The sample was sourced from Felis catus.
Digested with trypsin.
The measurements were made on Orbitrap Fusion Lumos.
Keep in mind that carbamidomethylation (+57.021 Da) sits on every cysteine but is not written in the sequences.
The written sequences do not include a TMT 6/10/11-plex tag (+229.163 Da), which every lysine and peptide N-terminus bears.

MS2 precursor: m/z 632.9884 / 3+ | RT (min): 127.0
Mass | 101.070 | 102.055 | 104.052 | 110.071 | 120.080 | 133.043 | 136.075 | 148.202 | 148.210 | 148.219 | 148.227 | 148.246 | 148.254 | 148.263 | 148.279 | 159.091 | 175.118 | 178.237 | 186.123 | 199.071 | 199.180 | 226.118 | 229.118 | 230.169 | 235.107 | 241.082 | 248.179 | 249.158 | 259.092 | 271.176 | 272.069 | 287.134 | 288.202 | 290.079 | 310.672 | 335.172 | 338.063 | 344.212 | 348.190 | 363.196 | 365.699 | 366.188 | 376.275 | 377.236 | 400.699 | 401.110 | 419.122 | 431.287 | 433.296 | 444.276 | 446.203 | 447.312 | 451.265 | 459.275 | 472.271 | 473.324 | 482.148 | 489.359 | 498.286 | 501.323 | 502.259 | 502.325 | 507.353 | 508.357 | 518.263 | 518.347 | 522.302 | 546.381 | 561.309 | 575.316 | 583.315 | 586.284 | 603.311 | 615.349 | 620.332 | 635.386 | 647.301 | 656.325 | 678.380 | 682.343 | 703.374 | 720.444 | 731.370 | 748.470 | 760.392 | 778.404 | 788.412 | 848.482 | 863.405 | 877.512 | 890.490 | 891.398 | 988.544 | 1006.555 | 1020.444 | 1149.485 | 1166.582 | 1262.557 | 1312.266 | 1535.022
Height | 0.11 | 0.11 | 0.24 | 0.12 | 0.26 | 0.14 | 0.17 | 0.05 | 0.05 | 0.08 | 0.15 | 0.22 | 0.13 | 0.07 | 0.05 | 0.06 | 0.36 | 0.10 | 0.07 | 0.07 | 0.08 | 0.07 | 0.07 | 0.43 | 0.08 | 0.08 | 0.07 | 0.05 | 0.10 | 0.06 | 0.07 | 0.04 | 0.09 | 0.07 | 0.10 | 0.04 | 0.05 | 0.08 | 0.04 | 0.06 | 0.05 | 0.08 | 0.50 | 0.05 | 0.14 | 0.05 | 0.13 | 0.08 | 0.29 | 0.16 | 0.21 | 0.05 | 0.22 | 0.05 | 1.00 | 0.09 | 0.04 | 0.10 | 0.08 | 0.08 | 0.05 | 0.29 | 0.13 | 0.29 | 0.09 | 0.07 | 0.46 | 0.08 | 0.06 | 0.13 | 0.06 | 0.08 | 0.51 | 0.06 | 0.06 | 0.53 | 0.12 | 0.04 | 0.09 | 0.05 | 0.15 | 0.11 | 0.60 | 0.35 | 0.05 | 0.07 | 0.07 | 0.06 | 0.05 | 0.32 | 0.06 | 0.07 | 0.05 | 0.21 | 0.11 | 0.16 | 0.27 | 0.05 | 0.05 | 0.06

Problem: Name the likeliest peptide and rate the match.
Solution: GGQMQCEELIAYLR
Estimated confidence: 99%

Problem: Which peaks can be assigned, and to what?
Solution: 101.070 = imm Q, 102.055 = imm E, 104.052 = imm M, 133.043 = imm C(cam), 136.075 = imm Y, 175.118 = y1, 230.169 = intact tag, 235.107 = int AY, 241.082 = int EE-H2O, 259.092 = int EE, 271.176 = y2-NH3, 272.069 = int CE-H2O, 288.202 = y2, 290.079 = int CE, 344.212 = b2, 348.190 = int IAY, 401.110 = int CEE-H2O, 419.122 = int CEE, 444.276 = a3, 451.265 = y3, 472.271 = b3, 522.302 = y4, 575.316 = a4, 586.284 = b4-NH3, 603.311 = b4, 635.386 = y5, 703.374 = a5, 731.370 = b5, 748.470 = y6, 863.405 = a6, 877.512 = y7, 891.398 = b6, 988.544 = y8-H2O, 1006.555 = y8, 1020.444 = b7, 1149.485 = b8, 1166.582 = y9, 1262.557 = b9

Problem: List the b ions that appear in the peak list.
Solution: b2, b3, b4, b5, b6, b7, b8 and b9.